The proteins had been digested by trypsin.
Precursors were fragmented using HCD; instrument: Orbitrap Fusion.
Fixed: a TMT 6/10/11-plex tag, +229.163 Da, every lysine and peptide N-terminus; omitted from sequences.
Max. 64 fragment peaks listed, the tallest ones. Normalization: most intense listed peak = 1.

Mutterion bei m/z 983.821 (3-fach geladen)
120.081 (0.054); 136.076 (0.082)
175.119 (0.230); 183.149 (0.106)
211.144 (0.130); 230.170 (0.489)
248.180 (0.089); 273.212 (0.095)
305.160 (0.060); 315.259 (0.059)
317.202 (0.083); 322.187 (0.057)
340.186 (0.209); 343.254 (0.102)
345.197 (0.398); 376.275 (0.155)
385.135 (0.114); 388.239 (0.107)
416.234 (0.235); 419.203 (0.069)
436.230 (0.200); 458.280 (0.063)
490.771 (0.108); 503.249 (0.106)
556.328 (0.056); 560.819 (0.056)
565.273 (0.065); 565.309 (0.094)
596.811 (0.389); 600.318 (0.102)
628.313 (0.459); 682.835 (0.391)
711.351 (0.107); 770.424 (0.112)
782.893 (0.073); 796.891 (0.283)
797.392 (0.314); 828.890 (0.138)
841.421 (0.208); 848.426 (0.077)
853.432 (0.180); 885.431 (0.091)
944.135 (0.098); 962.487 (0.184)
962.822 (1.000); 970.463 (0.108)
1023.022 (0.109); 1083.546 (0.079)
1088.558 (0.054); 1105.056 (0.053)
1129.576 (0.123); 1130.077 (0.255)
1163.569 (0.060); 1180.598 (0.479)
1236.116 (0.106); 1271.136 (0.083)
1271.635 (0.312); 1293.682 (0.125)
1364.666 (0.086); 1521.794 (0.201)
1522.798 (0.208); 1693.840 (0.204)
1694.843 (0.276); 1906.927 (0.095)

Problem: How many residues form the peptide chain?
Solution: Its length is 23 residues.

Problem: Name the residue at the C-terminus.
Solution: Arginine, R.

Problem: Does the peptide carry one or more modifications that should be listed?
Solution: Yes, it bears oxidation on M5.

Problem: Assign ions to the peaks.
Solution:
175.119: y1
322.187: y2
436.230: y3
565.273: y4
841.421: y6
970.463: y7
1083.546: y8
1180.598: y9
1293.682: y10
1521.794: y12
1693.840: y14
345.197: b1
416.234: b2
628.313: b4
828.890: b13^2+
885.431: b14^2+
305.160: y2-NH3
419.203: y3-NH3
1163.569: y9-NH3
711.351: b5-CH4SO
1364.666: b11-CH4SO
317.202: a1
388.239: a2
600.318: a4
962.487: precursor-CH4SO^3+
340.186: internal EIP
385.135: internal PDGD
503.249: internal PLEY
120.081: imm. F
136.076: imm. Y
230.170: cleaved tag
1522.798: y12 13C
1694.843: y14 13C

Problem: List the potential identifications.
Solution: DAPDM[Oxidation]IRPDGDVEIPLEYIENFR 0.99

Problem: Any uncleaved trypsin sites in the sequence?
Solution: The peptide contains none.

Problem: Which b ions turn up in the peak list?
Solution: b1, b2, b4, b13 and b14.